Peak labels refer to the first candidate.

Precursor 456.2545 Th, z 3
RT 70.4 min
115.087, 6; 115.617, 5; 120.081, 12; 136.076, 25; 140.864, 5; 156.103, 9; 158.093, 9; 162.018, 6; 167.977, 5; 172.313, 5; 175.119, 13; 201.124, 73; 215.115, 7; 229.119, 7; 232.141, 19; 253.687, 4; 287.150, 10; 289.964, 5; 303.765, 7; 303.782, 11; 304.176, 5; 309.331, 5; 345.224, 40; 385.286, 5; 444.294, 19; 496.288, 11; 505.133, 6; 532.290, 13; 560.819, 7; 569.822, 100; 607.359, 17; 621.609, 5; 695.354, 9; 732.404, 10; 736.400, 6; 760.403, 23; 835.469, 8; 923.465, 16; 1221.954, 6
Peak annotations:
| m/z | ion |
|---|---|
| 120.081 | immonium F |
| 136.076 | immonium Y |
| 158.093 | y1-NH3 |
| 175.119 | y1 |
| 201.124 | a2 |
| 215.115 | y2-NH3 |
| 229.119 | b2 |
| 232.141 | y2 |
| 304.176 | int. FR |
| 345.224 | y3 |
| 444.294 | y4 |
| 496.288 | y8^2 |
| 532.290 | b4 |
| 560.819 | y9-H2O^2 |
| 569.822 | y9^2 |
| 607.359 | y5 |
| 732.404 | a6 |
| 736.400 | y6 |
| 760.403 | b6 |
| 835.469 | y7 |
| 923.465 | b7 |
Best hit: DLFRVEYVIGR
ID confidence: 0.99
Modifications: none
Elemental formula: C63H99N17O17
Share of listed intensity explained: 80%
Backbone bonds with an ion: 9 of 10
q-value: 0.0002
Taxon: Homo sapiens
Precursor neutral mass: 1365.742 Da

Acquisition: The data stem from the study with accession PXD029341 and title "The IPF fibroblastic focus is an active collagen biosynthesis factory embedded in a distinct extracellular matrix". Source species: Homo sapiens. Recorded for this sample: material: lung tissue, laser capture microdissected; clinical group: idiopathic pulmonary fibrosis. The digest was prepared with trypsin. Peptides were fragmented with HCD and the spectra were recorded on Q Exactive HF.